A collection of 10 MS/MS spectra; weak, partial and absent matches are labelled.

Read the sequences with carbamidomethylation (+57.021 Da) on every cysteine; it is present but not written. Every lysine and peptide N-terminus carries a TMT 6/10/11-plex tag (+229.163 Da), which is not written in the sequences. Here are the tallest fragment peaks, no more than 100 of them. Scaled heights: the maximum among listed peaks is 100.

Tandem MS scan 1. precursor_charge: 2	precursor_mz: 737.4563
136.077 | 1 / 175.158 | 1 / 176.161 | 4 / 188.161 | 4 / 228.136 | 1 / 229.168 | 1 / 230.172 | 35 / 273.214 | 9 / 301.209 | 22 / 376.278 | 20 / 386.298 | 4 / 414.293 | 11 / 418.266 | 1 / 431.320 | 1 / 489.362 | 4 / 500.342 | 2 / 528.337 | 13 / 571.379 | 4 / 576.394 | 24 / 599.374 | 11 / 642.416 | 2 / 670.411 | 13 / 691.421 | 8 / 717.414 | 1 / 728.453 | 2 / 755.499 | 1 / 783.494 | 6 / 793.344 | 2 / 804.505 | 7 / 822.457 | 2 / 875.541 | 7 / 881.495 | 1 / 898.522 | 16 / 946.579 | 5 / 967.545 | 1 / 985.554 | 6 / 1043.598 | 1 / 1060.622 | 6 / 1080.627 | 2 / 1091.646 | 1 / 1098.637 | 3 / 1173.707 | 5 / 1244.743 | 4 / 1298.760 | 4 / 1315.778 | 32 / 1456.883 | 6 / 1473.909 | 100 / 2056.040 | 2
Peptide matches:
1. ALNAALDSIK (prob. 0.99)
Error: +0.8 ppm; Bond coverage: 9 of 9; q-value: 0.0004; Observed mass: 1472.898 Da; Order taken from the database: none
Fragment ions: internal-LN = 228.136, intact tag = 230.172, a1 = 273.214, b1 = 301.209, y1 = 376.278, a2 = 386.298, b2 = 414.293, y2 = 489.362, a3 = 500.342, b3 = 528.337, a4 = 571.379, y3 = 576.394, b4 = 599.374, a5 = 642.416, b5 = 670.411, y4 = 691.421, prec-H2O++ = 728.453, a6 = 755.499, b6 = 783.494, y5 = 804.505, y6 = 875.541, b7-NH3 = 881.495, b7 = 898.522, y7 = 946.579, b8-H2O = 967.545, b8 = 985.554, y8-NH3 = 1043.598, y8 = 1060.622, b9-H2O = 1080.627, b9 = 1098.637, y9 = 1173.707, prec = 1473.909

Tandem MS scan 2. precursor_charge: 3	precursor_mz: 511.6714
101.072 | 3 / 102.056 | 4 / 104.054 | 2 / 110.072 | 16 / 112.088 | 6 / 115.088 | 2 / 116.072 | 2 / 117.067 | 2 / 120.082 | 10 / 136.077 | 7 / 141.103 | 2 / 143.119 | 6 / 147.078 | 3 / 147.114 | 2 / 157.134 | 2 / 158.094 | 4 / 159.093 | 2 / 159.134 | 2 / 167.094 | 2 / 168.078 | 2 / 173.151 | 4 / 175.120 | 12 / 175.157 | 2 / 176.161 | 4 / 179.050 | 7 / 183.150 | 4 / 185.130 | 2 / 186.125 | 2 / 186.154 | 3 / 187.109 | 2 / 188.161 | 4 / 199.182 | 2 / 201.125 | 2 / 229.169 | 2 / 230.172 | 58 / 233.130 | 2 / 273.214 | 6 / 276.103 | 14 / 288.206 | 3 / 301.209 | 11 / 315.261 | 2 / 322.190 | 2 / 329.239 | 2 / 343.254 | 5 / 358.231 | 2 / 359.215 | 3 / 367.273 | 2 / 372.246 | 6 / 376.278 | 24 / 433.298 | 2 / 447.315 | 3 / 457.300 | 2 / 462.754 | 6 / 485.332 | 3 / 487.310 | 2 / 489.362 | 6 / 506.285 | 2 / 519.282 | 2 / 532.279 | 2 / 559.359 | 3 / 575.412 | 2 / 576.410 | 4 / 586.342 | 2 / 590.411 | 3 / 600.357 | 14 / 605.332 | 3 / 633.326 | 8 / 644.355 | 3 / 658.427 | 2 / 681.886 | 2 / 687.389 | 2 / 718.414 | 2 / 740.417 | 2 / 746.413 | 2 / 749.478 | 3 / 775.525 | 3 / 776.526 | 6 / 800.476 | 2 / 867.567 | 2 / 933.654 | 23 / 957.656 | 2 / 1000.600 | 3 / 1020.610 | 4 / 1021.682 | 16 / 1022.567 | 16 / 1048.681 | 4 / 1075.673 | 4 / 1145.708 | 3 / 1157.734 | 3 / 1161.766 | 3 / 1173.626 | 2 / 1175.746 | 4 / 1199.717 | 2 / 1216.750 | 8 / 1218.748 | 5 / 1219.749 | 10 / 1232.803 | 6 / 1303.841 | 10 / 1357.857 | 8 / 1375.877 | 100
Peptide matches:
1. AADIISKK (prob. 0.80)
2. AAIDISKK (prob. 0.15)
Observed mass: 1531.992 Da
Fragment ions (first sequence): intact tag = 230.172, a1 = 273.214, b1 = 301.209, y2++ = 367.273, b2 = 372.246, y1 = 376.278, b4 = 600.357, b6 = 800.476, y4 = 933.654, b7 = 1157.734, y6 = 1161.766, y7 = 1232.803

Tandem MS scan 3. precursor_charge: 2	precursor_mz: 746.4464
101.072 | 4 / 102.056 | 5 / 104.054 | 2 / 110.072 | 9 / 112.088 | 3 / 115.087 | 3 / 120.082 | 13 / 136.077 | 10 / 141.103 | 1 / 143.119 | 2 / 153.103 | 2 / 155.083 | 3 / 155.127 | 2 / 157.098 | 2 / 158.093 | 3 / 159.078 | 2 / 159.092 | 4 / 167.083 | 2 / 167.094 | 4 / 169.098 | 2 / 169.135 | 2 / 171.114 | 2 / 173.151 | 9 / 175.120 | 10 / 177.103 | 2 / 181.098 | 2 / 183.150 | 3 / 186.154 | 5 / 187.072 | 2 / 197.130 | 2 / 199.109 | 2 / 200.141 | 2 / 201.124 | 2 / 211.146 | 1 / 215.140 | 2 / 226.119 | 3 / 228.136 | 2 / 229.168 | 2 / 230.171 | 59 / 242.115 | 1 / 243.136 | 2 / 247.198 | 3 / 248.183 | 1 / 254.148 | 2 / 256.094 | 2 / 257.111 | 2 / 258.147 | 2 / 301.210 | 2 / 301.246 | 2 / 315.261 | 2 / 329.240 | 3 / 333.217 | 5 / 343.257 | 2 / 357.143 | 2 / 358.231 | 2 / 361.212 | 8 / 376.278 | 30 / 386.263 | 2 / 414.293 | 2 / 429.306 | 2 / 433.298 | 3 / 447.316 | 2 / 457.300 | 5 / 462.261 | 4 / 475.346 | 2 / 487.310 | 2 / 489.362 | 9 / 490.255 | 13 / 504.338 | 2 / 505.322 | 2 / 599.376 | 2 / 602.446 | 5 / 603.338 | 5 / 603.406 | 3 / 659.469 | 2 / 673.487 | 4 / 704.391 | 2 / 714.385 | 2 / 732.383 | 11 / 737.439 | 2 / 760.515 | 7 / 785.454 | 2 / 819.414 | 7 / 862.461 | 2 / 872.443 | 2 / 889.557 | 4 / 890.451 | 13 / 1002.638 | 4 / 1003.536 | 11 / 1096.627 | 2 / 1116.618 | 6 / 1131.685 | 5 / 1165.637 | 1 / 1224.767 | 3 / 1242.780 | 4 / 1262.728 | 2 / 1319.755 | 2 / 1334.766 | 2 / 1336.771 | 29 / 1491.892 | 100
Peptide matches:
1. MELESALLK (prob. 0.99)
Error: -0.1 ppm; Bond coverage: 8 of 8; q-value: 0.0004; Observed mass: 1490.878 Da; Order taken from the database: none
Fragment ions: immonium E = 102.056, immonium M = 104.054, intact tag = 230.171, a1 = 333.217, b1 = 361.212, y1 = 376.278, a2 = 462.261, y2 = 489.362, b2 = 490.255, y3 = 602.446, b3 = 603.338, y4 = 673.487, a4 = 704.391, b4 = 732.383, prec-H2O++ = 737.439, y5 = 760.515, b5 = 819.414, a6 = 862.461, b6-H2O = 872.443, y6 = 889.557, b6 = 890.451, y7 = 1002.638, b7 = 1003.536, b8 = 1116.618, y8 = 1131.685, prec = 1491.892

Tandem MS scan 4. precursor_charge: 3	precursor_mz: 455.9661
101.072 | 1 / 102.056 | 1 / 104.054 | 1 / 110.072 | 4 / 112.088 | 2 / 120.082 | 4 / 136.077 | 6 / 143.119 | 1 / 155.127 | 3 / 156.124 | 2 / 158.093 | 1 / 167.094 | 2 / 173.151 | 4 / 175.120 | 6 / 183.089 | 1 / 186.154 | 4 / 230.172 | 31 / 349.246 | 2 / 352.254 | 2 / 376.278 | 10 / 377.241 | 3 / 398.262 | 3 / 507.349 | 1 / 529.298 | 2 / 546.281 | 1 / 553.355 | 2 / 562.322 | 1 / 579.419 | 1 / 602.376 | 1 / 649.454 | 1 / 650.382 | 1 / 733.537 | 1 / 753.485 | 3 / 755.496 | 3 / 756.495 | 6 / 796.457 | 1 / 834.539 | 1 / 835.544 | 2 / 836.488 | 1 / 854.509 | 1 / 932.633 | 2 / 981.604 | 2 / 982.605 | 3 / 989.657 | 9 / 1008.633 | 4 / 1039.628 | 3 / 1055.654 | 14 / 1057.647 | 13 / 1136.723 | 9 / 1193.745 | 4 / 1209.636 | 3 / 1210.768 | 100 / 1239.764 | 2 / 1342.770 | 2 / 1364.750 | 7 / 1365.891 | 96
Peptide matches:
1. FGGAAKK (prob. 0.90)
Error: +1.2 ppm; Bond coverage: 5 of 6; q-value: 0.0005; Observed mass: 1364.876 Da; Order taken from the database: G3-A4
Fragment ions: immonium F = 120.082, intact tag = 230.172, a1 = 349.246, y1 = 376.278, b1 = 377.241, b4 = 562.322, y2 = 733.537, y5 = 932.633, y6 = 989.657, prec = 1365.891

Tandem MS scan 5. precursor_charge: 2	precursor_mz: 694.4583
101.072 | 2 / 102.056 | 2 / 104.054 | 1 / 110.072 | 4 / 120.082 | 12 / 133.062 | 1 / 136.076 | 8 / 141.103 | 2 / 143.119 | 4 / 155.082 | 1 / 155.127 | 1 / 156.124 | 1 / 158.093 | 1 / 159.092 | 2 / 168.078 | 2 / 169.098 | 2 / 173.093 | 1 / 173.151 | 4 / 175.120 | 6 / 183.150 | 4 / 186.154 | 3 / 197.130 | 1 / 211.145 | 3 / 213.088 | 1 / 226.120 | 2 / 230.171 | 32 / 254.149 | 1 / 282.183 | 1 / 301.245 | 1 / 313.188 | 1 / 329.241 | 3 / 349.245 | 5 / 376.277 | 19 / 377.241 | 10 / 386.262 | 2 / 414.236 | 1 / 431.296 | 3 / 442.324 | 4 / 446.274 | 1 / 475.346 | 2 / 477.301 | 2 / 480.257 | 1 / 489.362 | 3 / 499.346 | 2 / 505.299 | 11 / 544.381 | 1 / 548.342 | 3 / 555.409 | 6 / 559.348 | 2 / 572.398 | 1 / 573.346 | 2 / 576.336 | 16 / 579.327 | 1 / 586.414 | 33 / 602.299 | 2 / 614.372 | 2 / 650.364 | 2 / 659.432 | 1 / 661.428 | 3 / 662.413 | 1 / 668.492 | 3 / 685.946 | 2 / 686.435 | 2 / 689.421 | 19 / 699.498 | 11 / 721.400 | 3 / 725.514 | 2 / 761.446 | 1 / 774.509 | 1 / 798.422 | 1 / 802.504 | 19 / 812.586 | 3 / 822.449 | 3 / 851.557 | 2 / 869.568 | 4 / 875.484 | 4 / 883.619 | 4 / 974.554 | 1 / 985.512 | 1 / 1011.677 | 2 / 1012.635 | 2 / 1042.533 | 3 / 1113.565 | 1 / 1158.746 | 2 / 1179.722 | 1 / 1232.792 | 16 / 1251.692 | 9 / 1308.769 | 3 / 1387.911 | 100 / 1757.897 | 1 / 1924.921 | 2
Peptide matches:
1. FQAILPLK (prob. 0.99)
Error: +1.1 ppm; Bond coverage: 7 of 7; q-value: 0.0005; Observed mass: 1386.902 Da; Order taken from the database: none
Fragment ions: immonium Q = 101.072, immonium F = 120.082, intact tag = 230.171, internal-QAI = 313.188, a1 = 349.245, y1 = 376.277, b1 = 377.241, a2 = 477.301, y2 = 489.362, b2 = 505.299, a3 = 548.342, b3 = 576.336, y3 = 586.414, a4 = 661.428, prec-NH3++ = 685.946, b4 = 689.421, y4 = 699.498, a5 = 774.509, b5 = 802.504, y5 = 812.586, y6 = 883.619, y7 = 1011.677, b7 = 1012.635, prec = 1387.911

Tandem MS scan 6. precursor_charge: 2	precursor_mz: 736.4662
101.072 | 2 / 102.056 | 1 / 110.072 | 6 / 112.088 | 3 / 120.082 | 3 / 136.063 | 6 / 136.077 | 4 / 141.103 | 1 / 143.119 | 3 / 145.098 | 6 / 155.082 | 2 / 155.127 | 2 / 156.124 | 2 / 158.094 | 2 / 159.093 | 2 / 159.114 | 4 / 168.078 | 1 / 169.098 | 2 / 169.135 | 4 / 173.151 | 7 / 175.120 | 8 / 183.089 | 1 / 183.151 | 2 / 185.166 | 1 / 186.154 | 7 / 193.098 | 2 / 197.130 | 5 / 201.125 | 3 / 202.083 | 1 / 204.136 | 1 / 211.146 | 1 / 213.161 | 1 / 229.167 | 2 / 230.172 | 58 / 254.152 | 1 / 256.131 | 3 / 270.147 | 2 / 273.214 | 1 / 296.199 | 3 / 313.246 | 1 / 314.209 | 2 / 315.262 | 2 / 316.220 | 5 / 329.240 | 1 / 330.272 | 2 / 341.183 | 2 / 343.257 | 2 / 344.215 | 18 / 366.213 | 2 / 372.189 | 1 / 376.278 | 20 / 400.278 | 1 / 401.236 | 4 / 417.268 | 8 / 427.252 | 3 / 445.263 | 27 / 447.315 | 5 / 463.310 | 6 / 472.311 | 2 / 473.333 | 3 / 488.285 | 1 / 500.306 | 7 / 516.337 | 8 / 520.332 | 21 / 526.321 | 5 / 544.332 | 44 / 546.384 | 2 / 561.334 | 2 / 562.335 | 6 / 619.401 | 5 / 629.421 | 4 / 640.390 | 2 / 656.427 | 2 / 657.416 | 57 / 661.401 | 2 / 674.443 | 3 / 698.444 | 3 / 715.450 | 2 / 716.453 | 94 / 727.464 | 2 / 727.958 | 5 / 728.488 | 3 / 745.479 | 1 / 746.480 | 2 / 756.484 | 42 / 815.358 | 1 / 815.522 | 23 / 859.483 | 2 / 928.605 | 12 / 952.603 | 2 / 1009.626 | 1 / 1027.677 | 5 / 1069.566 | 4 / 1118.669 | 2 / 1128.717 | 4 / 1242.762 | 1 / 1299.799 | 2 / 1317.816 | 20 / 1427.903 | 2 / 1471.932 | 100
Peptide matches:
1. NTVIVPVGSK (prob. 0.99)
Error: +0.2 ppm; Bond coverage: 9 of 9; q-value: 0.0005; Observed mass: 1470.918 Da; Order taken from the database: none
Fragment ions: internal-VP-CO = 169.135, internal-VI-CO = 185.166, internal-VP = 197.130, internal-TV = 201.125, internal-VI = 213.161, intact tag = 230.172, internal-PVG = 254.152, internal-VPV = 296.199, internal-TVI = 314.209, a1 = 316.220, internal-PVGS = 341.183, b1 = 344.215, y1 = 376.278, a2 = 417.268, b2-H2O = 427.252, b2 = 445.263, y2 = 463.310, a3 = 516.337, y3 = 520.332, b3-H2O = 526.321, b3 = 544.332, y4 = 619.401, a4 = 629.421, b4-NH3 = 640.390, b4 = 657.416, y5-H2O = 698.444, y5 = 716.453, prec-H2O++ = 727.464, prec-NH3++ = 727.958, a5 = 728.488, b5 = 756.484, y6 = 815.522, y7 = 928.605, b7 = 952.603, b8 = 1009.626, y8 = 1027.677, y9 = 1128.717, prec = 1471.932

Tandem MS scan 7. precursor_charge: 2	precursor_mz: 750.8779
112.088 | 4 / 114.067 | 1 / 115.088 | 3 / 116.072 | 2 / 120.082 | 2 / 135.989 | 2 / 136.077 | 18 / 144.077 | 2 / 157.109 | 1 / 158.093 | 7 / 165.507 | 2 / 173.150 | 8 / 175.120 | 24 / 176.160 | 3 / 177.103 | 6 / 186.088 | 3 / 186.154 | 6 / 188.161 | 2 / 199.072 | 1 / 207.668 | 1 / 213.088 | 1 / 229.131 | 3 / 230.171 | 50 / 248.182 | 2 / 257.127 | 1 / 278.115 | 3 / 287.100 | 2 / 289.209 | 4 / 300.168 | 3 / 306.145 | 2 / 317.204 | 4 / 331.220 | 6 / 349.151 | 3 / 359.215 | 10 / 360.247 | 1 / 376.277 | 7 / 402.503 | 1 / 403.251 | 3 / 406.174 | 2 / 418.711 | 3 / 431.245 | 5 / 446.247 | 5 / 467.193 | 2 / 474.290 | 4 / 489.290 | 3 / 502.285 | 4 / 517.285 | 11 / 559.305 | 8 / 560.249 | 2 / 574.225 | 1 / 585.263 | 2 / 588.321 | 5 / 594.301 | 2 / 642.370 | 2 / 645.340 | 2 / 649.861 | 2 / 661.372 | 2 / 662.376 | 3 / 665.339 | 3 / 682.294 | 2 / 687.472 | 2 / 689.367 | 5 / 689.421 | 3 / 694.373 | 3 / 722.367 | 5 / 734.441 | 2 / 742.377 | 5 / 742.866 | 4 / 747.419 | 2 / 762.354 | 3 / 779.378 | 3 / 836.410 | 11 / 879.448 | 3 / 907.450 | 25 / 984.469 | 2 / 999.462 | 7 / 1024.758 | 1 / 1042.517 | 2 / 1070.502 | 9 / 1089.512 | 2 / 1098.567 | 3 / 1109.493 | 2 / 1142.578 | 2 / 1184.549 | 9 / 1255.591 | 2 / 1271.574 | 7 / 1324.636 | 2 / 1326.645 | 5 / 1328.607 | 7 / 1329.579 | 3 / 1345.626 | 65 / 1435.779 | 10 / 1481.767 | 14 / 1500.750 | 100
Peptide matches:
1. SNAGYNAYNAAR (prob. 0.90)
Error: +6.2 ppm; Bond coverage: 11 of 11; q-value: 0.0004; Observed mass: 1499.741 Da; Order taken from the database: none
Fragment ions: immonium R-NH3 = 112.088, immonium Y = 136.077, y1-H2O = 157.109, y1-NH3 = 158.093, y1 = 175.120, y2-NH3 = 229.131, intact tag = 230.171, internal-NAA = 257.127, a1 = 289.209, y3-NH3 = 300.168, b1 = 317.204, internal-YNA = 349.151, a2 = 403.251, internal-NAGY = 406.174, b2 = 431.245, a3 = 474.290, b3 = 502.285, b4 = 559.305, y5 = 594.301, y6 = 665.339, a5 = 694.373, b5 = 722.367, y7-NH3 = 762.354, y7 = 779.378, b6 = 836.410, a7 = 879.448, b7 = 907.450, y9 = 999.462, a8 = 1042.517, b8 = 1070.502, b9 = 1184.549, b10 = 1255.591, b11 = 1326.645, prec = 1500.750

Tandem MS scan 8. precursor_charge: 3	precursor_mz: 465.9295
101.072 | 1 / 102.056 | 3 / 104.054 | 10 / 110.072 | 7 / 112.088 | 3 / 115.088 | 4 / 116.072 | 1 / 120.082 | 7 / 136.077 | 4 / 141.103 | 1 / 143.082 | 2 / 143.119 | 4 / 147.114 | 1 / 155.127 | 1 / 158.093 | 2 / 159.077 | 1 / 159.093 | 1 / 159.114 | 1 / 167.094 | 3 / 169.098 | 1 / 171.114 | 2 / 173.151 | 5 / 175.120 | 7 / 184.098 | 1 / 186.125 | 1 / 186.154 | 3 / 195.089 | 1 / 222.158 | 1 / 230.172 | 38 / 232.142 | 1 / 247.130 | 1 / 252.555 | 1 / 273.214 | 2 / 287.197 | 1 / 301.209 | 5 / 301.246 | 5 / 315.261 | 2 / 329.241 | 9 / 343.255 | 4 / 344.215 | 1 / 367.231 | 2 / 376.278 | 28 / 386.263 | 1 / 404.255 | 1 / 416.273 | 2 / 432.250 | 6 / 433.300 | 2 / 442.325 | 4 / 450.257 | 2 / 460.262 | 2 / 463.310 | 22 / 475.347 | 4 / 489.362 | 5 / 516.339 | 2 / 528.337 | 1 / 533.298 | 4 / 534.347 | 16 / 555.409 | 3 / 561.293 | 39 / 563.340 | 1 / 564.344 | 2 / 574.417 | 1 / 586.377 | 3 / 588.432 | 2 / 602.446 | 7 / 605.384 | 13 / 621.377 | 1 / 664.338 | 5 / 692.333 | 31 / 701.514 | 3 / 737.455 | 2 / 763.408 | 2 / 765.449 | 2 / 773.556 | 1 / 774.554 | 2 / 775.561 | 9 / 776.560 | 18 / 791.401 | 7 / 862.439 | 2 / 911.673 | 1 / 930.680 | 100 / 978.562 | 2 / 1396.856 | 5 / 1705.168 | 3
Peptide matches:
1. AMEMVAASK (prob. 0.99)
Error: -0.0 ppm; Bond coverage: 8 of 8; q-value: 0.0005; Observed mass: 1394.767 Da; Order taken from the database: none
Fragment ions: immonium E = 102.056, immonium M = 104.054, intact tag = 230.172, a1 = 273.214, b1 = 301.209, y5-NH3++ = 344.215, y1 = 376.278, a2 = 404.255, b2 = 432.250, y2 = 463.310, y3-H2O = 516.339, a3 = 533.298, y3 = 534.347, b3 = 561.293, y4 = 605.384, a4 = 664.338, b4 = 692.333, a5 = 763.408, b5 = 791.401, b6 = 862.439

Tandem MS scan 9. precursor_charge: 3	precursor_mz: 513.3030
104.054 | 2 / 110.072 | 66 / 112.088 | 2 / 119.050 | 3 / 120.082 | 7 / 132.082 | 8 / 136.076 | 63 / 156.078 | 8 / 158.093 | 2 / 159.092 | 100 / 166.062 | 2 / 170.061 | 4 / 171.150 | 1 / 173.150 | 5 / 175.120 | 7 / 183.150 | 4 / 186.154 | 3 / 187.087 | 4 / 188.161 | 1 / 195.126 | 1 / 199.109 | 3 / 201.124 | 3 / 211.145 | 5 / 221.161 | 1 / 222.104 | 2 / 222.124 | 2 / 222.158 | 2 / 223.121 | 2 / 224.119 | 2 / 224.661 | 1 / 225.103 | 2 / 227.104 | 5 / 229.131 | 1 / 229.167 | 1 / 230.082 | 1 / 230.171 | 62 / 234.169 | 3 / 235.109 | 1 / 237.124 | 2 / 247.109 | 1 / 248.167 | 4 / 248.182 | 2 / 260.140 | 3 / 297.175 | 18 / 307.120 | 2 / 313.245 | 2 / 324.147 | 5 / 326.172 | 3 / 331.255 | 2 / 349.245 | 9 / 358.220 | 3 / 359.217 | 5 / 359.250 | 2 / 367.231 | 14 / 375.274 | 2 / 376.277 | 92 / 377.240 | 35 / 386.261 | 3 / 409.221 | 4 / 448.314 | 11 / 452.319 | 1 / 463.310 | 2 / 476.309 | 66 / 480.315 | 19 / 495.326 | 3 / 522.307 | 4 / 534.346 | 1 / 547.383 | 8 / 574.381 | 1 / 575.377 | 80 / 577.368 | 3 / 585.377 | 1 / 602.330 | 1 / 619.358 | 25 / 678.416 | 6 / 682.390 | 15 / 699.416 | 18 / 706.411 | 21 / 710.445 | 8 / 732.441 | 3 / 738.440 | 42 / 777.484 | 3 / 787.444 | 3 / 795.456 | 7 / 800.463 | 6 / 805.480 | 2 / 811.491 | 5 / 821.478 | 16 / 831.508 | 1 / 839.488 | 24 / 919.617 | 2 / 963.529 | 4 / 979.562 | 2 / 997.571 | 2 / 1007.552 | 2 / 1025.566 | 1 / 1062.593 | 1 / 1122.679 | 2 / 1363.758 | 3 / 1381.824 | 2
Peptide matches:
1. FVVYTWHK (prob. 0.99)
Error: +0.8 ppm; Bond coverage: 7 of 7; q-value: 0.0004; Observed mass: 1536.887 Da; Order taken from the database: none
Fragment ions: immonium H = 110.072, immonium F = 120.082, immonium Y = 136.076, immonium W = 159.092, intact tag = 230.171, internal-WH = 324.147, a1 = 349.245, y1-NH3 = 359.250, y1 = 376.277, b1 = 377.240, a2 = 448.314, b2 = 476.309, y2-H2O = 495.326, a3 = 547.383, b3 = 575.377, y3-NH3 = 682.390, y3 = 699.416, a4 = 710.445, b4 = 738.440, y4 = 800.463, a5 = 811.491, b5-H2O = 821.478, b5 = 839.488, y5 = 963.529, a6 = 997.571, b6-H2O = 1007.552, b6 = 1025.566, y6 = 1062.593

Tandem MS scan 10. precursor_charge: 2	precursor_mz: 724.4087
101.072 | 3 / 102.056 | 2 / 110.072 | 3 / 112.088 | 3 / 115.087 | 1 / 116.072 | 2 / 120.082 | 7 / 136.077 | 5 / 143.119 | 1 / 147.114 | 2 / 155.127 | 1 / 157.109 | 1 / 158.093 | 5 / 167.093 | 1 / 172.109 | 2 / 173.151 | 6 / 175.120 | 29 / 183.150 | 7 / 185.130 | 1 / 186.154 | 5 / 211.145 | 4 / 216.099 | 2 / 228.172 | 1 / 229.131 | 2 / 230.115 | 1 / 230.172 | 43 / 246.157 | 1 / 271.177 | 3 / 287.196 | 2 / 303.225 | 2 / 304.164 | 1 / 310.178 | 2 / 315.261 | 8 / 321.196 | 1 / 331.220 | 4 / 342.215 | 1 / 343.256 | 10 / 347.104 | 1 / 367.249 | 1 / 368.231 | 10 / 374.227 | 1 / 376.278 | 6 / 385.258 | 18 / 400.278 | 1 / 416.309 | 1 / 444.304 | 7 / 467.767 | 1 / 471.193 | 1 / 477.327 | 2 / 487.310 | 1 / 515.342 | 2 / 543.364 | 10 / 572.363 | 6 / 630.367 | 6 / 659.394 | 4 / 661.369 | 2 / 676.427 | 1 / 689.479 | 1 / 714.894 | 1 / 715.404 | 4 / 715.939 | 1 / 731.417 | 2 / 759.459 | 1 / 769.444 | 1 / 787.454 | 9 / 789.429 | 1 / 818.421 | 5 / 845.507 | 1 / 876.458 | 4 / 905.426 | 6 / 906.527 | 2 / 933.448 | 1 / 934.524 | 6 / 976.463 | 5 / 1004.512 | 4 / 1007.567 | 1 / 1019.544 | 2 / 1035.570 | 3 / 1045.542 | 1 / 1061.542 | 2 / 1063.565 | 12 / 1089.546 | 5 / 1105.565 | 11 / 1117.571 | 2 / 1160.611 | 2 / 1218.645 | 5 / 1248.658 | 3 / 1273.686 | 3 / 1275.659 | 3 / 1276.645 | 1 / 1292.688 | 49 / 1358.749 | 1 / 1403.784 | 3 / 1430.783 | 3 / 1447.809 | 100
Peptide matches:
1. LTQSQFEPIR (prob. 0.99)
Error: -0.4 ppm; Bond coverage: 9 of 9; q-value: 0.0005; Observed mass: 1446.803 Da; Order taken from the database: none
Fragment ions: immonium Q = 101.072, immonium E = 102.056, immonium R-NH3 = 112.088, immonium F = 120.082, y1-H2O = 157.109, y1-NH3 = 158.093, y1 = 175.120, intact tag = 230.172, y2-NH3 = 271.177, a1 = 315.261, b1 = 343.256, y3-H2O = 367.249, y3-NH3 = 368.231, y3 = 385.258, a2 = 416.309, b2 = 444.304, b3 = 572.363, b4 = 659.394, y5 = 661.369, prec-H2O++ = 715.404, a5 = 759.459, b5-H2O = 769.444, b5 = 787.454, y6 = 789.429, y7 = 876.458, a6 = 906.527, b6 = 934.524, y8 = 1004.512, a7 = 1035.570, b7 = 1063.565, y9 = 1105.565, b8 = 1160.611, prec = 1447.809

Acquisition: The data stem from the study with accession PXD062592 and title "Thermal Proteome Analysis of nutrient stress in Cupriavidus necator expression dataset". The sample is from Cupriavidus necator H16. Protease for the digest: trypsin. The instrument in this experiment was Q Exactive. The peak lists were processed by MaxQuant, which moves fragments of known charge to their 1+ m/z.